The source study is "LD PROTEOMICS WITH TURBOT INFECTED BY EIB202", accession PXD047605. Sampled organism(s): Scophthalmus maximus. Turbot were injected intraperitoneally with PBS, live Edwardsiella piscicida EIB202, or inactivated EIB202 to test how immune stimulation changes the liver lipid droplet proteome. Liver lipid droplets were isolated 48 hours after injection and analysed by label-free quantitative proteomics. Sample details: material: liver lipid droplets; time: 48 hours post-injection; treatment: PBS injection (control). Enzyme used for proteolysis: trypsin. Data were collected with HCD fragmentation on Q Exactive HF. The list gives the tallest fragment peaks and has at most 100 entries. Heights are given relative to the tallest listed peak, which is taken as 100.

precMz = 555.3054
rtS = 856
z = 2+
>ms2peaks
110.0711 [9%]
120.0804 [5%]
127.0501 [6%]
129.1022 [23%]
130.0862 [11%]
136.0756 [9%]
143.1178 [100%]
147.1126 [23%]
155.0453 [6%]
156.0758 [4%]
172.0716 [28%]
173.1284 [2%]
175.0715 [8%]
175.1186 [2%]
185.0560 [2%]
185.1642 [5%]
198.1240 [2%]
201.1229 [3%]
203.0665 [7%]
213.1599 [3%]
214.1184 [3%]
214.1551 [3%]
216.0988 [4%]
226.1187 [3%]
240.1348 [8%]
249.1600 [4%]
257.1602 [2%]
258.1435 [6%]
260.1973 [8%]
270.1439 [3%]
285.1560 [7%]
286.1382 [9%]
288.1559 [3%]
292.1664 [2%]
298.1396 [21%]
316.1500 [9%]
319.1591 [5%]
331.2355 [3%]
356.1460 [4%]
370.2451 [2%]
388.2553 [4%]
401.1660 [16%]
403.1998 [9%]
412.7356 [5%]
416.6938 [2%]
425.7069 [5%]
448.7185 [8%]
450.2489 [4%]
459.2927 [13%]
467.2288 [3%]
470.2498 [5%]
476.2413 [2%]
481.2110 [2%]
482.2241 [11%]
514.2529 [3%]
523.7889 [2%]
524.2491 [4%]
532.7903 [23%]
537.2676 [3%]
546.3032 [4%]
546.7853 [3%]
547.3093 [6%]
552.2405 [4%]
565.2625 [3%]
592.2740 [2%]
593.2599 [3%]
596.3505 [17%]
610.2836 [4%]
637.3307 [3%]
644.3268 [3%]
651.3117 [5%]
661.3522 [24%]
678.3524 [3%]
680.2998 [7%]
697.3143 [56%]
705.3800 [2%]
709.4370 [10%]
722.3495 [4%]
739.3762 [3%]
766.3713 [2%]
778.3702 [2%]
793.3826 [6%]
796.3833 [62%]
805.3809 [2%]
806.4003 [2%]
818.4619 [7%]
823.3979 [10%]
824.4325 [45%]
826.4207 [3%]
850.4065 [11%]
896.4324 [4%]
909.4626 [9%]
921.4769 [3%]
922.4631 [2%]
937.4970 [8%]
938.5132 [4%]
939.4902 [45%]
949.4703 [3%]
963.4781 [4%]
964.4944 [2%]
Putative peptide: (cam)-LDDLHAQIK
Match probability: 80%
Runners-up: other, probability 20%
Ions assigned: immonium H (110.0711); y1-H2O (129.1022); y1-NH3 (130.0862); a1 (143.1178); y1 (147.1126); a2 (258.1435); y2 (260.1973); b2 (286.1382); y3-H2O (370.2451); y3 (388.2553); b3 (401.1660); y7 2+ (412.7356); b7 2+ (425.7069); internal LHAQ (450.2489); y4 (459.2927); y8 2+ (470.2498); b4 (514.2529); parent-H2O 2+ (546.3032); parent-NH3 2+ (546.7853); y5 (596.3505); b5 (651.3117); y6 (709.4370); b6 (722.3495); b7 (850.4065); y8-H2O (921.4769); y8-NH3 (922.4631); y8 (939.4902)